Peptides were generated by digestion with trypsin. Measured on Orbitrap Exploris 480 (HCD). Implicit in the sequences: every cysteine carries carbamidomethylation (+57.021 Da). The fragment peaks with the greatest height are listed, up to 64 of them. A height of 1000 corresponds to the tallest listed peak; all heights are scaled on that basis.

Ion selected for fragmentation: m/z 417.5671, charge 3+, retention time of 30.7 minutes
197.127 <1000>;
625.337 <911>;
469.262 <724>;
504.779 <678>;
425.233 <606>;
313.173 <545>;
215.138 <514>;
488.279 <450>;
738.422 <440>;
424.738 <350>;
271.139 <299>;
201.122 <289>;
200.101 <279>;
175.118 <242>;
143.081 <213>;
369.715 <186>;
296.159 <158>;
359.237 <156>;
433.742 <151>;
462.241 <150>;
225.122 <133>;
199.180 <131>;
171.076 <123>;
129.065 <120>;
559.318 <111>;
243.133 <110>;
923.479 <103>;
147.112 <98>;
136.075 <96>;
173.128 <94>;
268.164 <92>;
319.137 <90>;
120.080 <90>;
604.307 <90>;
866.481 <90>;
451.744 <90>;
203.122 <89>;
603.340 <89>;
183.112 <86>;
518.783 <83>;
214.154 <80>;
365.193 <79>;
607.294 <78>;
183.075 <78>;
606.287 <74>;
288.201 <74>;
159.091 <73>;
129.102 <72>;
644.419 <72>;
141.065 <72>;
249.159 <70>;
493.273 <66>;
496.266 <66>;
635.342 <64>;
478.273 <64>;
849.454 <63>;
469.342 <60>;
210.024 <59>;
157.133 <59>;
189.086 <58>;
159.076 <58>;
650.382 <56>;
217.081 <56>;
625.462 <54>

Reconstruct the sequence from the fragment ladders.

With m/z 417.5671 and charge 3+, the precursor has a neutral mass of 1249.679 Da.

y series, C-terminal end first, starting from the mass of water plus a proton (19.018):
y1 175.118: +156.100 = R
y2 288.201: +113.083 = L/I
y3 359.237: +71.036 = A
y4 488.279: +129.042 = E
y5 625.337: +137.058 = H
y6 738.422: +113.085 = L/I
y7 866.481: +128.059 = Q
The whole peptide (MH+) lies 384.21 above the last y ion, matching an unread stretch

These singly charged ions give only part of the sequence: [384.21]QLHEALR. Leu and Ile weigh the same, so both are written L.

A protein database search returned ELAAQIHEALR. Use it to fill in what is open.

The gap of 384.21 is ELAA, calculated 384.201.
The whole peptide comes to 1249.678 Da, against 1249.679 measured.

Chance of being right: 99%
Annotated peaks: 175.118 is y1; 288.201 is y2; 359.237 is y3; 488.279 is y4; 625.337 is y5; 313.173 is y5++; 738.422 is y6; 369.715 is y6++; 866.481 is y7; 433.742 is y7++; 469.262 is y8++; 504.779 is y9++; 243.133 is b2; 849.454 is y7-NH3; 424.738 is y7-H2O++; 425.233 is y7-NH3++; 496.266 is y9-NH3++; 225.122 is b2-H2O; 296.159 is b3-H2O; 215.138 is a2; 143.081 is internal AA; 200.101 is internal AQ; 271.139 is internal AAQ